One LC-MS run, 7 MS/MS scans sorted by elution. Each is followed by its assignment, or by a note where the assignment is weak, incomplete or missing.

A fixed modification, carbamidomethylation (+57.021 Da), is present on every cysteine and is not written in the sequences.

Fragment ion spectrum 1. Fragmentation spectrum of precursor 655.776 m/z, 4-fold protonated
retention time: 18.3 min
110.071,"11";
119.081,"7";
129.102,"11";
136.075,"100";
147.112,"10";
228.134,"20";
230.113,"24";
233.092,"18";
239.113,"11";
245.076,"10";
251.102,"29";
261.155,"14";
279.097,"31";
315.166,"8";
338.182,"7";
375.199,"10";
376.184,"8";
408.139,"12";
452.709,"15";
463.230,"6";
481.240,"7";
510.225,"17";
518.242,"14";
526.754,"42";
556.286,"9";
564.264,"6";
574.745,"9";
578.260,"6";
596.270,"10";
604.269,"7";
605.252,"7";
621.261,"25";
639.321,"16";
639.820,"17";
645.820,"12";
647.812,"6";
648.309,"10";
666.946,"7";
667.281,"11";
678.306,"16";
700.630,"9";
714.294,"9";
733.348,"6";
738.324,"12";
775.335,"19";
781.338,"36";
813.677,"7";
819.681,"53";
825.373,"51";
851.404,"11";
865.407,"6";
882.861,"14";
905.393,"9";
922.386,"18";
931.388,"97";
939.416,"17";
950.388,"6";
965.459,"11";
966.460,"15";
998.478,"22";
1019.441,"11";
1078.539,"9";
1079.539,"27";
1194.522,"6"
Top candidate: YDEITHPPSTTDDENGDKNDN[Deamidated]GGK
Assignment confidence: 0.80
Close rivals: YDEITHPPSTTDDENGDKN[Deamidated]DNGGK, 0.15
The fragments leave the site open.
Assigned peaks, taking the likeliest candidate: 136.08 -> Y immonium; 931.39 -> y18²⁺; 819.68 -> y23³⁺; 781.34 -> y22³⁺; 279.10 -> b2; 251.10 -> a2; 621.26 -> y18³⁺; 922.39 -> y18-H2O²⁺; 510.23 -> y10²⁺; 261.16 -> y3; 882.86 -> y17²⁺; 738.32 -> y21³⁺; 408.14 -> b3; 110.07 -> H immonium; 1019.44 -> y10; 129.10 -> y1-H2O; 239.11 -> int. TH; 667.28 -> y19³⁺ 13C; 147.11 -> y1; 245.08 -> int. DE; 700.63 -> y20³⁺; 574.75 -> y11²⁺; 905.39 -> y9; 376.18 -> y4; 481.24 -> int. EITH; 605.25 -> y6; 666.95 -> y19³⁺; 733.35 -> y7

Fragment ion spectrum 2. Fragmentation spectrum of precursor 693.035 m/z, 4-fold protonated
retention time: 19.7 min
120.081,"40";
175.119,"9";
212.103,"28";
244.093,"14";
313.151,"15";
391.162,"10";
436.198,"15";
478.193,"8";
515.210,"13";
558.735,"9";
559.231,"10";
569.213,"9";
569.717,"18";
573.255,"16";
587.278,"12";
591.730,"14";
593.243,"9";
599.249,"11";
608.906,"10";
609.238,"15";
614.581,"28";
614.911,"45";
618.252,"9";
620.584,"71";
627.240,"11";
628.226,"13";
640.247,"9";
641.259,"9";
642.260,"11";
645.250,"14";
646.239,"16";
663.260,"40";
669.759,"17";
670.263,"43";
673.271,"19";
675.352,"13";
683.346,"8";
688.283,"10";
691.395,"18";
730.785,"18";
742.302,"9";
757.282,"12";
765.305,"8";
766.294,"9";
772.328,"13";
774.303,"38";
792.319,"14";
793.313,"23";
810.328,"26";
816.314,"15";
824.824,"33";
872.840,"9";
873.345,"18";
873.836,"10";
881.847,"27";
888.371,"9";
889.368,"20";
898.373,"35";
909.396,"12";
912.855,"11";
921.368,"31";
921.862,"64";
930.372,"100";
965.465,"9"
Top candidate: SSSASNEFVPNTSDNN[Deamidated]NNSNNHNM[Oxidation]R isolated at M+1
Assignment confidence: 0.90
Assigned peaks: 930.37 -> y16²⁺; 620.58 -> y16³⁺; 921.86 -> y16-NH3²⁺; 120.08 -> F immonium; 663.26 -> b7; 774.30 -> y13²⁺; 898.37 -> y16-CH4SO²⁺; 824.82 -> y14²⁺; 921.37 -> y16-H2O²⁺; 212.10 -> int. PN; 881.85 -> y15²⁺; 810.33 -> b8; 889.37 -> y7 13C; 673.27 -> y11²⁺; 873.35 -> y15-H2O²⁺ 13C; 730.79 -> y12²⁺; 573.26 -> y4; 646.24 -> b7-NH3; 436.20 -> y3; 816.31 -> y14-NH3²⁺; 313.15 -> int. PNT; 792.32 -> b8-H2O; 244.09 -> b3-H2O; 645.25 -> b7-H2O; 515.21 -> int. PNTSD; 909.40 -> b9; 688.28 -> parent-H2O⁴⁺; 391.16 -> int. NEF; 175.12 -> y1; 872.84 -> y15-H2O²⁺; 558.74 -> y9²⁺; 742.30 -> y13-CH4SO²⁺; 888.37 -> y7; 478.19 -> int. SNEF

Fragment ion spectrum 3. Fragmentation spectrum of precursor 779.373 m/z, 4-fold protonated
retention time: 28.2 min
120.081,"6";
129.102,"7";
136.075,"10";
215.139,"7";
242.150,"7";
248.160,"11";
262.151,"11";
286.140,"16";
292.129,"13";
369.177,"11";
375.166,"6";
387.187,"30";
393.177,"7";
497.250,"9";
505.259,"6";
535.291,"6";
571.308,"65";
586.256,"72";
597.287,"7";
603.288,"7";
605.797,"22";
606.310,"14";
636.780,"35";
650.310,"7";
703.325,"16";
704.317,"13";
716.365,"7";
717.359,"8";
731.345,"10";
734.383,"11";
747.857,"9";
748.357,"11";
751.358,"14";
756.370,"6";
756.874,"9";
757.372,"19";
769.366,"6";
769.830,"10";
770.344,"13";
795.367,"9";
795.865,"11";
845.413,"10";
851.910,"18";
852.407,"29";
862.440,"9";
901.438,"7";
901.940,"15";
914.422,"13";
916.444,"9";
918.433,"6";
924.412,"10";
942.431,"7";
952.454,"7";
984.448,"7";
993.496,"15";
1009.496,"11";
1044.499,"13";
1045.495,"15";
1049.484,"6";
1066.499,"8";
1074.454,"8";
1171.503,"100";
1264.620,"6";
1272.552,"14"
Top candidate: IQKEEEPENNTVIEGVKEESQPDEN[Deamidated]TK
Assignment confidence: 0.35
Close rivals: IQKEEEPENNTVIEGVKEESQ[Deamidated]PDENTK, 0.20
The fragments leave the site open.
Assigned peaks, taking the likeliest candidate: 852.41 -> y15²⁺; 757.37 -> b6; 901.94 -> y16²⁺; 704.32 -> y6; 795.87 -> y14²⁺; 1009.50 -> y18²⁺; 248.16 -> y2; 731.35 -> y13²⁺; 1066.50 -> y19²⁺; 952.45 -> y17²⁺; 129.10 -> y1-H2O; 242.15 -> b2; 597.29 -> b10-H2O²⁺

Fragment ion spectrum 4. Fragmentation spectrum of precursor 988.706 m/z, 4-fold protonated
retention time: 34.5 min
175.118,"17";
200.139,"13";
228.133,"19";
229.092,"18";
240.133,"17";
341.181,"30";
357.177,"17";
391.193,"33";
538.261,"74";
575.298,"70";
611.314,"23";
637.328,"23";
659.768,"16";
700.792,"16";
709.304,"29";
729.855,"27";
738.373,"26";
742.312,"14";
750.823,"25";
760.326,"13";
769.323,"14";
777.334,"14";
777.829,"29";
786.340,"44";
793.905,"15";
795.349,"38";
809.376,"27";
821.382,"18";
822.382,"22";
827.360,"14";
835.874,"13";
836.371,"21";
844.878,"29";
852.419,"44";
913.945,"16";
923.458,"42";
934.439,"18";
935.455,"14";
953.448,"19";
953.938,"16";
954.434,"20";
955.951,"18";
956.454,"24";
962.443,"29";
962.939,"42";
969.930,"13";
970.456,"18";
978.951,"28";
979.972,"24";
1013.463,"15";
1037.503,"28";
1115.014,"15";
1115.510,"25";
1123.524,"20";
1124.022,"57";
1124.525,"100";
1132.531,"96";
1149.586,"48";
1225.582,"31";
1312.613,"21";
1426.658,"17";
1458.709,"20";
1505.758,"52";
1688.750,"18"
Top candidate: NNSN[Deamidated]NKTSNN[Deamidated]NNVTAVPAATPANTNNSTSNANTVFSER
Assignment confidence: 0.05
Close rivals: NNSN[Deamidated]N[Deamidated]KTSNNNNVTAVPAATPANTNNSTSNANTVFSER, 0.05; NNSNN[Deamidated]KTSNN[Deamidated]NNVTAVPAATPANTNNSTSNANTVFSER, 0.05; NNSN[Deamidated]NKTSNNN[Deamidated]NVTAVPAATPANTNNSTSNANTVFSER, 0.05
The fragments leave the site open.
Assigned peaks, taking the likeliest candidate: 1124.53 -> y10; 1132.53 -> y22²⁺; 538.26 -> y4; 1124.02 -> y22-NH3²⁺; 786.34 -> b15-H2O²⁺; 852.42 -> y7; 962.94 -> y18²⁺ 13C; 923.46 -> y8; 795.35 -> b15²⁺; 391.19 -> y3; 1225.58 -> y11; 341.18 -> int. PAAT; 709.30 -> b13²⁺; 844.88 -> b16²⁺; 962.44 -> y18²⁺; 1037.50 -> y9; 738.37 -> y6; 750.82 -> b14-H2O²⁺; 637.33 -> y5; 836.37 -> b16-NH3²⁺; 1312.61 -> y12; 954.43 -> y18-NH3²⁺ 13C; 1123.52 -> y22-H2O²⁺; 953.45 -> y18-H2O²⁺; 821.38 -> y15²⁺; 1688.75 -> b16; 229.09 -> b2; 175.12 -> y1; 240.13 -> int. PAA; 1426.66 -> y13; 953.94 -> y18-NH3²⁺; 659.77 -> b12²⁺; 700.79 -> b13-NH3²⁺; 835.87 -> b16-H2O²⁺

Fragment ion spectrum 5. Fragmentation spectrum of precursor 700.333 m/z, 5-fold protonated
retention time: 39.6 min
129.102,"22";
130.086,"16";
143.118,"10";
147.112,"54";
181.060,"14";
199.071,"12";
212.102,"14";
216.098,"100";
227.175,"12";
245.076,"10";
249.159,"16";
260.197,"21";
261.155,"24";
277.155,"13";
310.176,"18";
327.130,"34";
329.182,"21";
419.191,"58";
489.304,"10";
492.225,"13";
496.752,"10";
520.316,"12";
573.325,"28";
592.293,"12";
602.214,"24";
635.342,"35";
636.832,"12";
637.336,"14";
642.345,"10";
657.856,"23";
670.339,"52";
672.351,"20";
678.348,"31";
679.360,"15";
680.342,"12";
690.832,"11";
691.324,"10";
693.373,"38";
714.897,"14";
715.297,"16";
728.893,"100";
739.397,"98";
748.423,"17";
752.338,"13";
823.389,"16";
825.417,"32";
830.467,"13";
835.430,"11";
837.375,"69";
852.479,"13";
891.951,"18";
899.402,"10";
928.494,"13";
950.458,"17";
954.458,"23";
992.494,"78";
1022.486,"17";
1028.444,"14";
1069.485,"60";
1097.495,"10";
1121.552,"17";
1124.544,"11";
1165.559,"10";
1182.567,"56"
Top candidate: LPGKVNTKEEFAAAPNDTSSGTNAM[Oxidation]LPS[Phospho]PESLK
Assignment confidence: 0.90
Assigned peaks: 728.89 -> b14²⁺; 739.40 -> y7-H3PO4; 837.38 -> y7; 419.19 -> y7²⁺; 147.11 -> y1; 693.37 -> b13²⁺; 327.13 -> int. PND; 573.33 -> y5; 657.86 -> b12²⁺; 129.10 -> y1-H2O; 260.20 -> y2; 891.95 -> b17²⁺; 950.46 -> y8; 130.09 -> y1-NH3; 852.48 -> y8-H3PO4; 642.35 -> y6-H3PO4; 1165.56 -> b23²⁺; 1097.50 -> y9

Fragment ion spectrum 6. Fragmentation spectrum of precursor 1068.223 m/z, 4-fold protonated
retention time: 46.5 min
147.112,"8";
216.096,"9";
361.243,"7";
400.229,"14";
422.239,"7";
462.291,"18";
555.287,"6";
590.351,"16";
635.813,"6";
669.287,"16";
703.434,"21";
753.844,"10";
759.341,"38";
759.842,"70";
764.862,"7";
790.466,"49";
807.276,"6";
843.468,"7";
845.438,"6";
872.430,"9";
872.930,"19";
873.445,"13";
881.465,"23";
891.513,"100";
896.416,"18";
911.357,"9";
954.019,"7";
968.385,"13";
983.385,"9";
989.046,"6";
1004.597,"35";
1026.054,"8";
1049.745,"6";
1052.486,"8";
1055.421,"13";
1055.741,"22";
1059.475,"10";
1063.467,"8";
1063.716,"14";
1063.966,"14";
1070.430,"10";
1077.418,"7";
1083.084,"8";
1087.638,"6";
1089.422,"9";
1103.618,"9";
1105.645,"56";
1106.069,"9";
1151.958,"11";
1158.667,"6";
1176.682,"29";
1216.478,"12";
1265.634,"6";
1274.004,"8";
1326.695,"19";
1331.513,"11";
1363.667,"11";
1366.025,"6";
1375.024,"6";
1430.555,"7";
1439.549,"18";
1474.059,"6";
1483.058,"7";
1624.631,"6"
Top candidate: SSGDNSGSDGKN[Deamidated]DDDVNRNGFYEDDSESQATLTSLQTTLK isolated at M+1
Assignment confidence: 0.85
Assigned peaks: 891.51 -> y8; 1105.65 -> y10; 790.47 -> y7; 1004.60 -> y9; 1176.68 -> y11; 703.43 -> y6; 1439.55 -> b27²⁺; 462.29 -> y4; 590.35 -> y5; 1063.72 -> parent-NH3⁴⁺; 1063.97 -> parent-NH3⁴⁺ 13C; 968.39 -> b19²⁺; 1216.48 -> b23²⁺; 1331.51 -> b25²⁺; 1151.96 -> b22²⁺; 1070.43 -> b21²⁺; 216.10 -> int. SQ; 911.36 -> b18²⁺; 147.11 -> y1; 1274.00 -> b24²⁺; 1063.47 -> parent-H2O⁴⁺; 361.24 -> y3; 1483.06 -> b28²⁺; 807.28 -> b9; 1375.02 -> b26²⁺; 1366.03 -> b26-H2O²⁺; 1158.67 -> y11-H2O; 1474.06 -> b28-H2O²⁺; 1624.63 -> b31-NH3²⁺; 1087.64 -> y10-H2O; 989.05 -> b28³⁺

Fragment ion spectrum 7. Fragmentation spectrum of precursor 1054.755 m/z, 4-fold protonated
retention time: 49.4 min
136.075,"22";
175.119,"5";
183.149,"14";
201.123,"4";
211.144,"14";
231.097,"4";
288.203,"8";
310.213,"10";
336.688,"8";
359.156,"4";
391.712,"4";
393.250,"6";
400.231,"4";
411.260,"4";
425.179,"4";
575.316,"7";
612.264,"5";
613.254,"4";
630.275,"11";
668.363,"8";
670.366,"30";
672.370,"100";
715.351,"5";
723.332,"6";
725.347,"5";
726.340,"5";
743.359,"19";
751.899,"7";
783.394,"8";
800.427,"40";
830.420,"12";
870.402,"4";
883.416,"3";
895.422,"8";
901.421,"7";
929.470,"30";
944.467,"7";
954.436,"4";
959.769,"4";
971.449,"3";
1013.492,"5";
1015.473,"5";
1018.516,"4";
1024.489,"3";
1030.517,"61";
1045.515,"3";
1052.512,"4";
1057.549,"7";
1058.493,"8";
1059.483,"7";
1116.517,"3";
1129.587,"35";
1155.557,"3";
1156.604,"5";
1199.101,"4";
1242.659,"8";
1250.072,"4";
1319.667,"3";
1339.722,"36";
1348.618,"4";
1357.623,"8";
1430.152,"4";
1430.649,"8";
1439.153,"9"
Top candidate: ISN[Deamidated]ANEISANTNNTCTISTSKFESQYPIVTEQPSAEIR
Assignment confidence: 0.50
Close rivals: ISNAN[Deamidated]EISANTNNTCTISTSKFESQYPIVTEQPSAEIR, 0.45
The fragments leave the site open.
Assigned peaks, taking the likeliest candidate: 672.37 -> y6; 1030.52 -> y9; 800.43 -> y7; 1339.72 -> y12; 1129.59 -> y10; 929.47 -> y8; 670.37 -> y12²⁺; 136.08 -> Y immonium; 743.36 -> b7; 211.14 -> int. PI; 183.15 -> int. PI-CO; 630.28 -> b6; 310.21 -> int. PIV; 1439.15 -> b26²⁺; 668.36 -> int. PIVTEQ; 1242.66 -> y11; 288.20 -> y2; 1430.65 -> b26-H2O²⁺ 13C; 336.69 -> y6²⁺; 783.39 -> y7-NH3; 1357.62 -> b25²⁺; 901.42 -> b9; 751.90 -> y13²⁺; 575.32 -> y5; 612.26 -> b6-H2O; 725.35 -> b7-H2O; 175.12 -> y1; 1015.47 -> b10; 1013.49 -> y9-NH3; 613.25 -> b6-NH3; 231.10 -> int. TE; 1250.07 -> b23²⁺; 359.16 -> int. TEQ; 1430.15 -> b26-H2O²⁺; 1348.62 -> b25-H2O²⁺; 391.71 -> y7-H2O²⁺; 1199.10 -> y21²⁺; 201.12 -> b2; 411.26 -> int. PIVT; 1116.52 -> b11; 883.42 -> b9-H2O

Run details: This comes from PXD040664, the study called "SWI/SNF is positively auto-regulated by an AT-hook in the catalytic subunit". Material from Saccharomyces cerevisiae was analysed. Recorded for this sample: material: purified SWI/SNF complex bound to nucleosomes; treatment: BS3 crosslinking; dose: 115 uM BS3; time: 2 h crosslinking. Cleavage enzyme: trypsin. MS/MS on LTQ Orbitrap Elite, fragmentation by HCD.